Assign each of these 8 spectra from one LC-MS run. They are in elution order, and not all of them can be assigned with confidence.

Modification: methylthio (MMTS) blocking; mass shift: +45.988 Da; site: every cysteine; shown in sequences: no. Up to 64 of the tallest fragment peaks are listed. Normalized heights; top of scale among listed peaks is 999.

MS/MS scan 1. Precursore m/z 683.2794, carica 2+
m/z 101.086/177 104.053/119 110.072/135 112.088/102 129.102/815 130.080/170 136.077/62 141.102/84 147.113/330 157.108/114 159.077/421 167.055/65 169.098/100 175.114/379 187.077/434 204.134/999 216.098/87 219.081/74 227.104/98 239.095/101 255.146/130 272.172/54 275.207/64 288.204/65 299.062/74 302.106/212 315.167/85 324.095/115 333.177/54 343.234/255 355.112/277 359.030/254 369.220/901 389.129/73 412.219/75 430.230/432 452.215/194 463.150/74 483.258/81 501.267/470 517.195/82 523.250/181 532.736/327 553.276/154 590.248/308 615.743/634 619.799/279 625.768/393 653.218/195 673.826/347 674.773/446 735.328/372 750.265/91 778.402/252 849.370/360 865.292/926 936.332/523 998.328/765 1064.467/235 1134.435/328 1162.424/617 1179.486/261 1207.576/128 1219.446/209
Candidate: DADSQNPDAPEGK, carrying a sodium ion in place of a proton (+21.982 Da) at an undetermined site (prob. 0.90)
Fragment matches:
m/z 101.086/177 [unassigned] 104.053/119 [unassigned] 110.072/135 [unassigned] 112.088/102 [unassigned] 129.102/815 [y(1)-H2O] 130.080/170 [unassigned] 136.077/62 [unassigned] 141.102/84 [internal AP-CO] 147.113/330 [y(1)] 157.108/114 [unassigned] 159.077/421 [a(2)] 167.055/65 [unassigned] 169.098/100 [internal AP] 175.114/379 [unassigned] 187.077/434 [unassigned] 204.134/999 [y(2)] 216.098/87 [internal SQ] 219.081/74 [unassigned] 227.104/98 [internal PE] 239.095/101 [unassigned] 255.146/130 [unassigned] 272.172/54 [unassigned] 275.207/64 [unassigned] 288.204/65 [unassigned] 299.062/74 [unassigned] 302.106/212 [unassigned] 315.167/85 [y(3)-H2O] 324.095/115 [unassigned] 333.177/54 [y(3)] 343.234/255 [unassigned] 355.112/277 [unassigned] 359.030/254 [unassigned] 369.220/901 [unassigned] 389.129/73 [b(4)] 412.219/75 [y(4)-H2O] 430.230/432 [y(4)] 452.215/194 [unassigned] 463.150/74 [unassigned] 483.258/81 [y(5)-H2O] 501.267/470 [y(5)] 517.195/82 [unassigned] 523.250/181 [unassigned] 532.736/327 [y(10)++] 553.276/154 [unassigned] 590.248/308 [y(11)++] 615.743/634 [unassigned] 619.799/279 [unassigned] 625.768/393 [y(12)++] 653.218/195 [unassigned] 673.826/347 [unassigned] 674.773/446 [precursor-NH3++] 735.328/372 [y(7)] 750.265/91 [unassigned] 778.402/252 [unassigned] 849.370/360 [y(8)] 865.292/926 [b(8)] 936.332/523 [b(9)] 998.328/765 [unassigned] 1064.467/235 [y(10)] 1134.435/328 [a(11)] 1162.424/617 [b(11)] 1179.486/261 [y(11)] 1207.576/128 [unassigned] 1219.446/209 [b(12)]

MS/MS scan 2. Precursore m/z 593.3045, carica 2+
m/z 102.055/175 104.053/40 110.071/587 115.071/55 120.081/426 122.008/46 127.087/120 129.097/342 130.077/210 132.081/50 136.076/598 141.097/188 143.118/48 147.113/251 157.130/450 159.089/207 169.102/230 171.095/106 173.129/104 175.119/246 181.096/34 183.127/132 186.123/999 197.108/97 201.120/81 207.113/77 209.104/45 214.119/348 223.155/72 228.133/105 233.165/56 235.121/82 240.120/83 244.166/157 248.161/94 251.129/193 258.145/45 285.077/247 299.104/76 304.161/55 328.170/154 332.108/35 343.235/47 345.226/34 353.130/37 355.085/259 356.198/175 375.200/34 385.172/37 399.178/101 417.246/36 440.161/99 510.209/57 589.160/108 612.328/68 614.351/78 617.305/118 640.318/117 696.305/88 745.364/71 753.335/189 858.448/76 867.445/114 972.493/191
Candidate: NVNIQNFHIS (prob. 0.55) or NVNIQNFHLS (prob. 0.25)
Fragment matches for the leading candidate:
m/z 102.055/175 [unassigned] 104.053/40 [unassigned] 110.071/587 [Imm-H] 115.071/55 [unassigned] 120.081/426 [Imm-F] 122.008/46 [unassigned] 127.087/120 [unassigned] 129.097/342 [unassigned] 130.077/210 [unassigned] 132.081/50 [unassigned] 136.076/598 [unassigned] 141.097/188 [unassigned] 143.118/48 [unassigned] 147.113/251 [unassigned] 157.130/450 [unassigned] 159.089/207 [unassigned] 169.102/230 [unassigned] 171.095/106 [unassigned] 173.129/104 [unassigned] 175.119/246 [unassigned] 181.096/34 [unassigned] 183.127/132 [unassigned] 186.123/999 [a(2)] 197.108/97 [unassigned] 201.120/81 [unassigned] 207.113/77 [unassigned] 209.104/45 [unassigned] 214.119/348 [b(2)] 223.155/72 [unassigned] 228.133/105 [unassigned] 233.165/56 [unassigned] 235.121/82 [unassigned] 240.120/83 [unassigned] 244.166/157 [unassigned] 248.161/94 [unassigned] 251.129/193 [unassigned] 258.145/45 [unassigned] 285.077/247 [unassigned] 299.104/76 [unassigned] 304.161/55 [unassigned] 328.170/154 [unassigned] 332.108/35 [unassigned] 343.235/47 [unassigned] 345.226/34 [unassigned] 353.130/37 [unassigned] 355.085/259 [unassigned] 356.198/175 [unassigned] 375.200/34 [unassigned] 385.172/37 [unassigned] 399.178/101 [internal NFH] 417.246/36 [unassigned] 440.161/99 [unassigned] 510.209/57 [unassigned] 589.160/108 [unassigned] 612.328/68 [unassigned] 614.351/78 [unassigned] 617.305/118 [y(5)] 640.318/117 [unassigned] 696.305/88 [unassigned] 745.364/71 [y(6)] 753.335/189 [unassigned] 858.448/76 [y(7)] 867.445/114 [unassigned] 972.493/191 [y(8)]

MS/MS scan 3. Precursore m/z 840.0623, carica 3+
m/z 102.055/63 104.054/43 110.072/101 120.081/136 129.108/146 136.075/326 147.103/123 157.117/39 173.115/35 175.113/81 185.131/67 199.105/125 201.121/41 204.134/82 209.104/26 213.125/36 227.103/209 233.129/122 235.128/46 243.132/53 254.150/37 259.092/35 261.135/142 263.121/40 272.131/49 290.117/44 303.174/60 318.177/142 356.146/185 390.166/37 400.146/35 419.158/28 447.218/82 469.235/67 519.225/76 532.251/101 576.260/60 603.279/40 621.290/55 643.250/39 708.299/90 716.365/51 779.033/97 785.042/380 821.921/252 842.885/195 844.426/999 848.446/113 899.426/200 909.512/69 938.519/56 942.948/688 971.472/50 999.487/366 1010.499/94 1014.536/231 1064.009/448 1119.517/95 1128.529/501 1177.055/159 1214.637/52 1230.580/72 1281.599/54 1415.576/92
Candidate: YPEELSLLRPPEEEEEEEGGGK at M+2 (prob. 0.99)
Intensity explained: 48%
Backbone bonds with an ion: 11 of 21
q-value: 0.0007
Species: Gallus gallus
Stretches of unproven order: P2-E3, L8-R9, P10-E16, G21-K22
Fragment matches:
m/z 102.055/63 [Imm-E] 104.054/43 [unassigned] 110.072/101 [unassigned] 120.081/136 [unassigned] 129.108/146 [unassigned] 136.075/326 [Imm-Y] 147.103/123 [unassigned] 157.117/39 [unassigned] 173.115/35 [unassigned] 175.113/81 [unassigned] 185.131/67 [unassigned] 199.105/125 [unassigned] 201.121/41 [internal LS] 204.134/82 [y(2)] 209.104/26 [unassigned] 213.125/36 [unassigned] 227.103/209 [internal PE] 233.129/122 [a(2)] 235.128/46 [unassigned] 243.132/53 [internal EL] 254.150/37 [unassigned] 259.092/35 [internal EE] 261.135/142 [unassigned] 263.121/40 [unassigned] 272.131/49 [unassigned] 290.117/44 [unassigned] 303.174/60 [unassigned] 318.177/142 [y(4)] 356.146/185 [internal PEE] 390.166/37 [b(3)] 400.146/35 [unassigned] 419.158/28 [unassigned] 447.218/82 [y(5)] 469.235/67 [unassigned] 519.225/76 [unassigned] 532.251/101 [unassigned] 576.260/60 [y(6)] 603.279/40 [unassigned] 621.290/55 [unassigned] 643.250/39 [unassigned] 708.299/90 [y(13)++] 716.365/51 [unassigned] 779.033/97 [unassigned] 785.042/380 [y(21)+++] 821.921/252 [unassigned] 842.885/195 [y(15)++] 844.426/999 [unassigned] 848.446/113 [unassigned] 899.426/200 [y(16)++] 909.512/69 [unassigned] 938.519/56 [unassigned] 942.948/688 [y(17)++] 971.472/50 [unassigned] 999.487/366 [y(18)++] 1010.499/94 [unassigned] 1014.536/231 [unassigned] 1064.009/448 [y(19)++] 1119.517/95 [b(19)-H2O++] 1128.529/501 [unassigned] 1177.055/159 [y(21)++] 1214.637/52 [unassigned] 1230.580/72 [unassigned] 1281.599/54 [unassigned] 1415.576/92 [y(13)]

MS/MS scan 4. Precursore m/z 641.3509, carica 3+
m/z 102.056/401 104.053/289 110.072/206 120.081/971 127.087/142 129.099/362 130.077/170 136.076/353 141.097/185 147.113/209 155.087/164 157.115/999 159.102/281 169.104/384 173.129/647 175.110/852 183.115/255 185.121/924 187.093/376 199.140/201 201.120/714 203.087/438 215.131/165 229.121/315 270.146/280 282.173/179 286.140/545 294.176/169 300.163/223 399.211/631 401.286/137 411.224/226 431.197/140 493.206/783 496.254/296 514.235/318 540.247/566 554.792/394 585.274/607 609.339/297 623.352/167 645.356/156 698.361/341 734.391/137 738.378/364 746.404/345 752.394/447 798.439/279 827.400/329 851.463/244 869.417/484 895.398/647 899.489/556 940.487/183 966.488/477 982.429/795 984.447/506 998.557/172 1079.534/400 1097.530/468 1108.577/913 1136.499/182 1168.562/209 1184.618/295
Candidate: ISSVQSIVPALEIAN(+0.98)SHR (prob. 0.90)
Intensity explained: 26%
Backbone bonds with an ion: 8 of 17
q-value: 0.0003
Species: Gallus gallus
Stretches of unproven order: I1-S2, S3-V8, P9-A10, S16-R18
Fragment matches:
m/z 102.056/401 [Imm-E] 104.053/289 [unassigned] 110.072/206 [Imm-H] 120.081/971 [unassigned] 127.087/142 [unassigned] 129.099/362 [unassigned] 130.077/170 [unassigned] 136.076/353 [unassigned] 141.097/185 [unassigned] 147.113/209 [unassigned] 155.087/164 [unassigned] 157.115/999 [unassigned] 159.102/281 [unassigned] 169.104/384 [unassigned] 173.129/647 [a(2)] 175.110/852 [unassigned] 183.115/255 [b(2)-H2O] 185.121/924 [unassigned] 187.093/376 [unassigned] 199.140/201 [unassigned] 201.120/714 [b(2)] 203.087/438 [unassigned] 215.131/165 [unassigned] 229.121/315 [unassigned] 270.146/280 [b(3)-H2O] 282.173/179 [unassigned] 286.140/545 [unassigned] 294.176/169 [unassigned] 300.163/223 [unassigned] 399.211/631 [y(3)] 401.286/137 [unassigned] 411.224/226 [internal PALE] 431.197/140 [unassigned] 493.206/783 [unassigned] 496.254/296 [unassigned] 514.235/318 [y(4)] 540.247/566 [unassigned] 554.792/394 [y(10)++] 585.274/607 [y(5)] 609.339/297 [unassigned] 623.352/167 [unassigned] 645.356/156 [unassigned] 698.361/341 [y(6)] 734.391/137 [unassigned] 738.378/364 [unassigned] 746.404/345 [unassigned] 752.394/447 [unassigned] 798.439/279 [unassigned] 827.400/329 [y(7)] 851.463/244 [unassigned] 869.417/484 [unassigned] 895.398/647 [unassigned] 899.489/556 [unassigned] 940.487/183 [y(8)] 966.488/477 [unassigned] 982.429/795 [unassigned] 984.447/506 [unassigned] 998.557/172 [unassigned] 1079.534/400 [unassigned] 1097.530/468 [unassigned] 1108.577/913 [y(10)] 1136.499/182 [unassigned] 1168.562/209 [unassigned] 1184.618/295 [unassigned]

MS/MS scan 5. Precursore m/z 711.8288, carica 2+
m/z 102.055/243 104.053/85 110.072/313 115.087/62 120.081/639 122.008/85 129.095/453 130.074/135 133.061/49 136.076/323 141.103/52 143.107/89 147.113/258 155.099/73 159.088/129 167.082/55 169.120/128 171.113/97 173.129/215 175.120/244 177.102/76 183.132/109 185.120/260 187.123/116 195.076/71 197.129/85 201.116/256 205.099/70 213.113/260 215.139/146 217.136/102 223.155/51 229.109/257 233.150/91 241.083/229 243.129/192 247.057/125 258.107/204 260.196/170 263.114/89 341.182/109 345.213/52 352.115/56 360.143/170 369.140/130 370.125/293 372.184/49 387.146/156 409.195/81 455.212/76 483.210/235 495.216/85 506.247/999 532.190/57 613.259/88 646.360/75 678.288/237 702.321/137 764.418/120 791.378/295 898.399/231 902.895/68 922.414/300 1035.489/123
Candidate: QEELMLGDPCLK at M+1 (prob. 0.99)
Intensity explained: 43%
Backbone bonds with an ion: 9 of 11
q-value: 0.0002
Stretches of unproven order: Q1-E2, G7-D8
Fragment matches:
m/z 102.055/243 [Imm-E] 104.053/85 [Imm-M] 110.072/313 [unassigned] 115.087/62 [unassigned] 120.081/639 [unassigned] 122.008/85 [unassigned] 129.095/453 [unassigned] 130.074/135 [unassigned] 133.061/49 [unassigned] 136.076/323 [unassigned] 141.103/52 [unassigned] 143.107/89 [unassigned] 147.113/258 [y(1)] 155.099/73 [unassigned] 159.088/129 [unassigned] 167.082/55 [unassigned] 169.120/128 [unassigned] 171.113/97 [unassigned] 173.129/215 [unassigned] 175.120/244 [unassigned] 177.102/76 [unassigned] 183.132/109 [unassigned] 185.120/260 [unassigned] 187.123/116 [unassigned] 195.076/71 [unassigned] 197.129/85 [unassigned] 201.116/256 [unassigned] 205.099/70 [unassigned] 213.113/260 [unassigned] 215.139/146 [unassigned] 217.136/102 [unassigned] 223.155/51 [unassigned] 229.109/257 [unassigned] 233.150/91 [unassigned] 241.083/229 [b(2)-NH3] 243.129/192 [unassigned] 247.057/125 [unassigned] 258.107/204 [b(2)] 260.196/170 [y(2)] 263.114/89 [unassigned] 341.182/109 [unassigned] 345.213/52 [unassigned] 352.115/56 [unassigned] 360.143/170 [internal PCL] 369.140/130 [b(3)-H2O] 370.125/293 [b(3)-NH3] 372.184/49 [unassigned] 387.146/156 [b(3)] 409.195/81 [y(3)] 455.212/76 [unassigned] 483.210/235 [b(4)-NH3] 495.216/85 [unassigned] 506.247/999 [y(4)] 532.190/57 [unassigned] 613.259/88 [b(5)-H2O] 646.360/75 [unassigned] 678.288/237 [y(6)] 702.321/137 [precursor-H2O++] 764.418/120 [unassigned] 791.378/295 [y(7)] 898.399/231 [b(8)-H2O] 902.895/68 [unassigned] 922.414/300 [y(8)] 1035.489/123 [y(9)]

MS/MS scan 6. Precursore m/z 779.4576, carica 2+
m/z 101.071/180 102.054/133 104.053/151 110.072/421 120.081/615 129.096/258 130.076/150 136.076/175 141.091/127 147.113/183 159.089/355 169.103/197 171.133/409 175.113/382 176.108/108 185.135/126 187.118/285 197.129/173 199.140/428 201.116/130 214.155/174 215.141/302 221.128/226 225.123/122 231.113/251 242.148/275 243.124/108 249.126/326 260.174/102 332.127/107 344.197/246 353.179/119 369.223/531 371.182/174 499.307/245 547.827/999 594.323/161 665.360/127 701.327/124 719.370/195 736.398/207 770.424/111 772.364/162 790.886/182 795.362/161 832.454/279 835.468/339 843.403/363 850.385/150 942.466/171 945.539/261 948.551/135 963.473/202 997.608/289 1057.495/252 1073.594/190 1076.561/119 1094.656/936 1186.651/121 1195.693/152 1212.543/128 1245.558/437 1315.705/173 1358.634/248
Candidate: FTITPPTAQVAAVLK at M+1 (prob. 0.65)
Fragment matches:
m/z 101.071/180 [Imm-Q] 102.054/133 [unassigned] 104.053/151 [unassigned] 110.072/421 [unassigned] 120.081/615 [Imm-F] 129.096/258 [unassigned] 130.076/150 [unassigned] 136.076/175 [unassigned] 141.091/127 [unassigned] 147.113/183 [y(1)] 159.089/355 [unassigned] 169.103/197 [unassigned] 171.133/409 [unassigned] 175.113/382 [unassigned] 176.108/108 [unassigned] 185.135/126 [unassigned] 187.118/285 [unassigned] 197.129/173 [unassigned] 199.140/428 [unassigned] 201.116/130 [unassigned] 214.155/174 [unassigned] 215.141/302 [unassigned] 221.128/226 [a(2)] 225.123/122 [unassigned] 231.113/251 [b(2)-H2O] 242.148/275 [internal VAA] 243.124/108 [unassigned] 249.126/326 [b(2)] 260.174/102 [unassigned] 332.127/107 [unassigned] 344.197/246 [b(3)-H2O] 353.179/119 [unassigned] 369.223/531 [unassigned] 371.182/174 [unassigned] 499.307/245 [y(10)++] 547.827/999 [y(11)++] 594.323/161 [internal PPTAQV] 665.360/127 [unassigned] 701.327/124 [unassigned] 719.370/195 [unassigned] 736.398/207 [unassigned] 770.424/111 [unassigned] 772.364/162 [unassigned] 790.886/182 [unassigned] 795.362/161 [unassigned] 832.454/279 [unassigned] 835.468/339 [unassigned] 843.403/363 [unassigned] 850.385/150 [unassigned] 942.466/171 [unassigned] 945.539/261 [unassigned] 948.551/135 [unassigned] 963.473/202 [unassigned] 997.608/289 [y(10)] 1057.495/252 [unassigned] 1073.594/190 [unassigned] 1076.561/119 [unassigned] 1094.656/936 [y(11)] 1186.651/121 [unassigned] 1195.693/152 [y(12)] 1212.543/128 [unassigned] 1245.558/437 [unassigned] 1315.705/173 [unassigned] 1358.634/248 [unassigned]

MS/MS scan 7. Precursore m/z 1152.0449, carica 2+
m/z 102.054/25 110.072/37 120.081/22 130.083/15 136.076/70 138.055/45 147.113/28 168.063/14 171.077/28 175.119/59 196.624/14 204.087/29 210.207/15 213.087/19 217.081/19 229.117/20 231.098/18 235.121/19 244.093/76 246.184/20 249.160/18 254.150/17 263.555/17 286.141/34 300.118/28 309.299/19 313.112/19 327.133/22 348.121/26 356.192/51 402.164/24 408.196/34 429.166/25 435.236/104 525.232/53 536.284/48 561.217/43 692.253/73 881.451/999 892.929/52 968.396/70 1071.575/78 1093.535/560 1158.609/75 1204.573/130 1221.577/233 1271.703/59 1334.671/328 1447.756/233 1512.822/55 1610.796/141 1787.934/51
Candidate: GGETSEMYIIQPDPFTTPYR at M+1 (prob. 0.99)
Intensity explained: 78%
Backbone bonds with an ion: 11 of 19
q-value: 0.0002
Species: Gallus gallus
Stretches of unproven order: G1-E3, T4-E6, P12-D13, P14-T16, P18-Y19
Fragment matches:
m/z 102.054/25 [Imm-E] 110.072/37 [unassigned] 120.081/22 [Imm-F] 130.083/15 [unassigned] 136.076/70 [Imm-Y] 138.055/45 [unassigned] 147.113/28 [unassigned] 168.063/14 [unassigned] 171.077/28 [unassigned] 175.119/59 [y(1)] 196.624/14 [unassigned] 204.087/29 [unassigned] 210.207/15 [unassigned] 213.087/19 [internal PD] 217.081/19 [internal SE] 229.117/20 [unassigned] 231.098/18 [internal ET] 235.121/19 [unassigned] 244.093/76 [b(3)] 246.184/20 [unassigned] 249.160/18 [unassigned] 254.150/17 [unassigned] 263.555/17 [unassigned] 286.141/34 [unassigned] 300.118/28 [unassigned] 309.299/19 [unassigned] 313.112/19 [unassigned] 327.133/22 [b(4)-H2O] 348.121/26 [internal SEM] 356.192/51 [unassigned] 402.164/24 [unassigned] 408.196/34 [internal MYI] 429.166/25 [unassigned] 435.236/104 [y(3)] 525.232/53 [unassigned] 536.284/48 [y(4)] 561.217/43 [b(6)] 692.253/73 [b(7)] 881.451/999 [y(7)] 892.929/52 [unassigned] 968.396/70 [b(9)] 1071.575/78 [unassigned] 1093.535/560 [y(9)] 1158.609/75 [unassigned] 1204.573/130 [y(10)-NH3] 1221.577/233 [y(10)] 1271.703/59 [unassigned] 1334.671/328 [y(11)] 1447.756/233 [y(12)] 1512.822/55 [unassigned] 1610.796/141 [y(13)] 1787.934/51 [unassigned]

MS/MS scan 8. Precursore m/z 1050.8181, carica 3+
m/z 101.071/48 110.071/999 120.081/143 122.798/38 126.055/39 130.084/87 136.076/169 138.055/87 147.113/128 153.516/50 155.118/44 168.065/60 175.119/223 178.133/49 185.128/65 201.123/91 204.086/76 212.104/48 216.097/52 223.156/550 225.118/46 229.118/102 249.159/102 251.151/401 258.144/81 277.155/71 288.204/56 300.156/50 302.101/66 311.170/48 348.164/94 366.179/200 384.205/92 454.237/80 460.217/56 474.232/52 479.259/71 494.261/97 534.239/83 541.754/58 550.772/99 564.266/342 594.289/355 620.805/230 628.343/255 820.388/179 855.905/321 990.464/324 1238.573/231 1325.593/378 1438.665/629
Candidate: HIDIDPNNAHILDGNAPDLQVECDAFEK at M+1 (prob. 0.90)
Intensity explained: 61%
Backbone bonds with an ion: 12 of 27
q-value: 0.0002
Species: Gallus gallus
Stretches of unproven order: H1-I2, P6-N8, L12-N15, P17-D24, A25-E27
Fragment matches:
m/z 101.071/48 [Imm-Q] 110.071/999 [Imm-H] 120.081/143 [Imm-F] 122.798/38 [unassigned] 126.055/39 [unassigned] 130.084/87 [y(1)-NH3] 136.076/169 [unassigned] 138.055/87 [unassigned] 147.113/128 [y(1)] 153.516/50 [unassigned] 155.118/44 [unassigned] 168.065/60 [unassigned] 175.119/223 [unassigned] 178.133/49 [unassigned] 185.128/65 [unassigned] 201.123/91 [internal ID-CO] 204.086/76 [unassigned] 212.104/48 [internal PN] 216.097/52 [unassigned] 223.156/550 [a(2)] 225.118/46 [unassigned] 229.118/102 [internal ID] 249.159/102 [unassigned] 251.151/401 [b(2)] 258.144/81 [y(2)-H2O] 277.155/71 [unassigned] 288.204/56 [unassigned] 300.156/50 [unassigned] 302.101/66 [unassigned] 311.170/48 [unassigned] 348.164/94 [b(3)-H2O] 366.179/200 [b(3)] 384.205/92 [unassigned] 454.237/80 [unassigned] 460.217/56 [b(8)++] 474.232/52 [unassigned] 479.259/71 [b(4)] 494.261/97 [y(4)] 534.239/83 [internal PNNAH] 541.754/58 [unassigned] 550.772/99 [unassigned] 564.266/342 [b(10)++] 594.289/355 [b(5)] 620.805/230 [b(11)++] 628.343/255 [unassigned] 820.388/179 [b(15)++] 855.905/321 [b(16)++] 990.464/324 [b(9)] 1238.573/231 [unassigned] 1325.593/378 [unassigned] 1438.665/629 [unassigned]

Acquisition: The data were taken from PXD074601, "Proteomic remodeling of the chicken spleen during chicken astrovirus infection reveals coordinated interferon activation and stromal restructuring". Material from Gallus gallus was analysed. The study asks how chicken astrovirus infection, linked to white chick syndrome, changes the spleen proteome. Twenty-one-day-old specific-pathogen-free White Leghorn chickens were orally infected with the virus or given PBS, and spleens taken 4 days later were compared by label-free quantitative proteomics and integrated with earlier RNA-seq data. Experimental condition: strain: specific-pathogen-free White Leghorn; material: spleen; time: 4 days post-infection. The proteins had been digested by trypsin. The peptides were measured on Q Exactive.